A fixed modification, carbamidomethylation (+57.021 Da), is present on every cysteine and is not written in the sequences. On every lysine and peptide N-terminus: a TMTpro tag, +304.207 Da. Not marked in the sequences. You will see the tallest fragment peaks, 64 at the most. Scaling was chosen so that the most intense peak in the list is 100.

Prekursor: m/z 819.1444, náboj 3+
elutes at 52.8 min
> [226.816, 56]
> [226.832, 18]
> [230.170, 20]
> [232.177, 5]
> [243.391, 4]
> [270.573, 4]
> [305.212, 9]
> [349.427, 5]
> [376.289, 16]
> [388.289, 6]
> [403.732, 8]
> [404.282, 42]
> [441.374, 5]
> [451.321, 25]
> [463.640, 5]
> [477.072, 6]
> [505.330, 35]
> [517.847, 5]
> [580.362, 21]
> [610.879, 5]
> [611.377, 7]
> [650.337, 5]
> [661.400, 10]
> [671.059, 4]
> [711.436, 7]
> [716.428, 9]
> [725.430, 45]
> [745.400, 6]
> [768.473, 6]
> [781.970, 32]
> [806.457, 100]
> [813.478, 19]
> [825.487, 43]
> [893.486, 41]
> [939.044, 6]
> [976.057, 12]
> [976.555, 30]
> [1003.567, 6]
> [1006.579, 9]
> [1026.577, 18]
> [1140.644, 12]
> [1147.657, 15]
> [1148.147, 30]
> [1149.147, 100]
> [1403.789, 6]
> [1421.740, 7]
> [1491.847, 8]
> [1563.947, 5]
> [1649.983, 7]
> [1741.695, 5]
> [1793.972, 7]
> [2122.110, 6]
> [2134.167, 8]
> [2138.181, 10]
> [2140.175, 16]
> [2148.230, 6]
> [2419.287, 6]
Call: VTPKGETQLSPEEK - 99%
PTMs: only the fixed ones
Chemical formula: C90[13C]21H186N20[15N]6O34
Calculated mass: 2454.4151 Da
Precursor mass error: -1.5 ppm
Neutral mass: 2454.411 Da
Order not shown by the fragments: P3-K4, G5-E6, P11-E12
Peak assignments: 305.212 (tag ion) | 376.289 (a(1)) | 403.732 (y(4)²⁺) | 404.282 (b(1)) | 451.321 (y(1)) | 505.330 (b(2)) | 517.847 (b(4)²⁺) | 580.362 (y(2)) | 610.879 (b(6)²⁺) | 611.377 (b(6)²⁺ iso1) | 661.400 (b(7)²⁺) | 716.428 (b(8)-H2O²⁺) | 725.430 (b(8)²⁺) | 781.970 (b(9)²⁺) | 806.457 (y(4)) | 813.478 (p-NH3³⁺) | 825.487 (b(10)²⁺) | 893.486 (y(5)) | 976.057 (y(12)²⁺) | 1006.579 (y(6)) | 1026.577 (y(13)²⁺) | 1421.740 (y(10)) | 1649.983 (b(10))

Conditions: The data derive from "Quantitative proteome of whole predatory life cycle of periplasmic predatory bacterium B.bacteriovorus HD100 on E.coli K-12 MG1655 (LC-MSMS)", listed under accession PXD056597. The biological source of the sample is Bdellovibrio bacteriovorus HD100. Experimental condition: strain: HD100 and K-12 MG1655; material: cell pellet; genotype: wild type; medium: Ca/HEPES buffer. Proteins were cut into peptides with trypsin. The instrument in this experiment was Orbitrap Fusion Lumos.